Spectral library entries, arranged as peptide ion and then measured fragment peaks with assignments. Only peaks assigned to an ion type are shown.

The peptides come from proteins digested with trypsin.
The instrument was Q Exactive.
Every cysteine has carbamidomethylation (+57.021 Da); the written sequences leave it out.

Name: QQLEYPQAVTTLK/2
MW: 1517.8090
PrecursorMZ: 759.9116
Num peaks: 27
101.070 24 a1
102.055 7 Imm-E
129.102 25 y1-H2O
130.085 11 y1-NH3
136.075 40 Imm-Y
147.112 31 y1
226.118 36 internal PQ
239.113 50 b2-H2O
240.097 61 b2-NH3
243.132 39 internal LE
257.124 28 b2
260.195 16 y2
297.155 52 internal PQA
352.197 20 b3-H2O
353.179 55 b3-NH3
361.242 15 y3
396.223 27 internal PQAV
462.290 46 y4
481.237 21 b4-H2O
482.230 11 b4-NH3
561.359 14 y5
632.397 17 y6
644.300 25 b5-H2O
857.507 100 y8
869.408 20 b7-H2O
940.450 9 b8-H2O
1020.555 17 y9
Reliability: 99%

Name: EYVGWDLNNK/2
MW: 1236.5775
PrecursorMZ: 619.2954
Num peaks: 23
102.055 8 a1
129.102 32 y1-H2O
130.086 12 y1-NH3
136.075 53 Imm-Y
147.112 10 y1
159.091 26 Imm-W
201.123 8 internal DL-CO
216.113 8 internal GW-CO
228.134 7 internal LN
229.118 6 internal DL
244.107 13 internal GW
261.154 16 y2
265.118 100 a2
275.102 10 b2-H2O
293.113 25 b2
358.172 9 y3-NH3
359.134 20 internal GWD
375.198 19 y3
488.282 14 y4
603.308 20 y5
789.385 7 y6
846.405 35 y7
945.471 9 y8
Reliability: 99%

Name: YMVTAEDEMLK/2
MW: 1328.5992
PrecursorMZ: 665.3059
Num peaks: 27
104.053 8 Imm-M
130.086 7 y1-NH3
136.075 57 Imm-Y
145.097 3 internal TA-CO
147.112 12 y1
173.092 8 internal TA
173.128 4 internal VT-CO
201.123 5 internal VT
245.076 12 internal ED
260.196 9 y2
261.091 4 internal EM
267.115 100 a2
295.110 38 b2
302.134 4 internal TAE
316.113 5 internal AED
356.108 4 internal EDE-H2O
374.119 8 internal EDE
376.117 8 internal DEM
391.236 12 y3
417.161 8 internal TAED
445.154 5 internal AEDE
520.280 10 y4
635.305 9 y5
764.350 9 y6
835.382 15 y7
936.432 25 y8
1035.498 16 y9
Reliability: 99%

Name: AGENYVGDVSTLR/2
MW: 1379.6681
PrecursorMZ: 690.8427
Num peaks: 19
102.056 5 Imm-E
129.066 6 b2
136.076 8 Imm-Y
175.119 8 y1
187.072 4 internal GE
244.093 4 internal EN
250.119 6 internal NY-CO
258.109 3 b3
278.114 4 internal NY
301.115 5 internal GEN
355.125 3 b4-NH3
372.152 3 b4
476.285 8 y4
535.216 5 b5
575.352 41 y5
747.401 100 y7
846.471 76 y8
1009.537 25 y9
1123.579 10 y10
Reliability: 99%